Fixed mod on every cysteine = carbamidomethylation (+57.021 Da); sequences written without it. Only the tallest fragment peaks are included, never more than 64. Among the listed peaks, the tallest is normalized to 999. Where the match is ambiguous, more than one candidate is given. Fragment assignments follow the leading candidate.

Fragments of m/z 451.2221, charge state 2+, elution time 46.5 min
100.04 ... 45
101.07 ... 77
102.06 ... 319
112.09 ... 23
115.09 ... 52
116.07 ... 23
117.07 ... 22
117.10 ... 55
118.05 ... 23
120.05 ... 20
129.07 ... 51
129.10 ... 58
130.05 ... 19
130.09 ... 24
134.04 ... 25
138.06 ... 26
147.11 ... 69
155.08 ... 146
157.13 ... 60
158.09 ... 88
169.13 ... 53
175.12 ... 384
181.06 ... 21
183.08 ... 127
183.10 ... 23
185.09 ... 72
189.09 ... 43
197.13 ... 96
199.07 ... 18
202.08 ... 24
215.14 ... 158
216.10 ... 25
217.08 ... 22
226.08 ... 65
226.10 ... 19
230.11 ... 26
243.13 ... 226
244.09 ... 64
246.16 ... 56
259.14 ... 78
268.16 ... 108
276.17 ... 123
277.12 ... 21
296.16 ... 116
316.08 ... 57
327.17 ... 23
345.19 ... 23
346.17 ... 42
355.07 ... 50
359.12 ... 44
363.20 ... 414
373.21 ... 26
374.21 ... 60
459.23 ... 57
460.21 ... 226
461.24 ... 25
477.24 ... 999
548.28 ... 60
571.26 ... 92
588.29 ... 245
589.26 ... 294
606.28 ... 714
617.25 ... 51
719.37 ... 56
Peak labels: 101.07 (imm Q) | 102.06 (imm E) | 112.09 (imm R-NH3) | 155.08 (a2) | 158.09 (y1-NH3) | 175.12 (y1) | 183.08 (b2) | 189.09 (int. ST) | 202.08 (int. NS) | 215.14 (int. LE-CO) | 216.10 (int. EN-CO) | 226.08 (int. EN-H2O) | 243.13 (int. LE) | 244.09 (int. EN) | 259.14 (y2-NH3) | 268.16 (a3) | 276.17 (y2) | 296.16 (b3) | 345.19 (y3-H2O) | 346.17 (y3-NH3) | 363.20 (y3) | 459.23 (y4-H2O) | 460.21 (y4-NH3) | 477.24 (y4) | 589.26 (y5-NH3) | 606.28 (y5) | 719.37 (y6)
Potential peptides:
1. [-17.0265]-QALENSTR (prob. 99%)
Explained intensity: 74% | From protein: Calmin (CLMN, Q96JQ2) | Location: 237-244 | Organism: Homo sapiens | Precursor neutral mass: 900.430 Da | Order taken from the database: Q1-A2

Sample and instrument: The sample was taken from Homo sapiens. Sample details: run type: fraction series; material: post-mortem brain tissue; clinical group: dementia; fraction: ERLIC fraction 10. The protease here was trypsin. Ions fragmented via HCD.